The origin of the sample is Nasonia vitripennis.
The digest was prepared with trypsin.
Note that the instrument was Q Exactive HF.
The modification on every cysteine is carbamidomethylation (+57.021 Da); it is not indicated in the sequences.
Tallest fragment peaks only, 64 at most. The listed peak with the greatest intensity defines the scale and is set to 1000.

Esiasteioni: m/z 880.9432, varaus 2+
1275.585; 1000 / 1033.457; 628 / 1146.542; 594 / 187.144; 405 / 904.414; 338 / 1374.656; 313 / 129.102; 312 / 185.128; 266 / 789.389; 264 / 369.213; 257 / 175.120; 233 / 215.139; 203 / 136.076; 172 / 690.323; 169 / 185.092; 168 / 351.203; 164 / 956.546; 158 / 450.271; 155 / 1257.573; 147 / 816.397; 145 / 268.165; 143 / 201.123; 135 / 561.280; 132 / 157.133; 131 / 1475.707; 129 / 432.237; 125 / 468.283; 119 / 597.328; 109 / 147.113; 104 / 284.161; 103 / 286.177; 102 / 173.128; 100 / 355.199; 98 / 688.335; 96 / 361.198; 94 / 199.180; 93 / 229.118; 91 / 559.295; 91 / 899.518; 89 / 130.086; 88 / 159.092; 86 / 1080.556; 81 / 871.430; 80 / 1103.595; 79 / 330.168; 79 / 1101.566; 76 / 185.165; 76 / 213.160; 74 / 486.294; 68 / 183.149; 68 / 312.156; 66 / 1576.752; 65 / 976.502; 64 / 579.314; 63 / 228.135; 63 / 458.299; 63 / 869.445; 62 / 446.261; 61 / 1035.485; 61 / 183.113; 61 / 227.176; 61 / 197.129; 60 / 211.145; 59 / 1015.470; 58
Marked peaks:
ion	m/z
y1+	175.12
y2+	361.20
y3+	432.24
y4+	561.28
y5+	690.32
y6+	789.39
y7+	904.41
y8+	1033.46
y9+	1146.54
y10+	1275.59
y11+	1374.66
y12+	1475.71
y13+	1576.75
b2+	185.13
b3+	286.18
b5+	486.29
y10-H2O+	1257.57
b3-H2O+	268.17
b4-H2O+	369.21
b5-H2O+	468.28
b6-H2O+	597.33
a2+	157.13
a5+	458.30
TV-CO internal	173.13
TV-H2O internal	183.11
TV internal	201.12
VE internal	229.12
TVE-H2O internal	312.16
TVE internal	330.17
immonium W	159.09
Match: LATTVEIEDVEEAWR [0.99]
Modifications: none
Molecular formula: C77H121N19O28
Error: +5.1 ppm
Share of listed intensity explained: 62%
Backbone bonds with an ion: 13 of 14
Residues the ladder does not order: L1-A2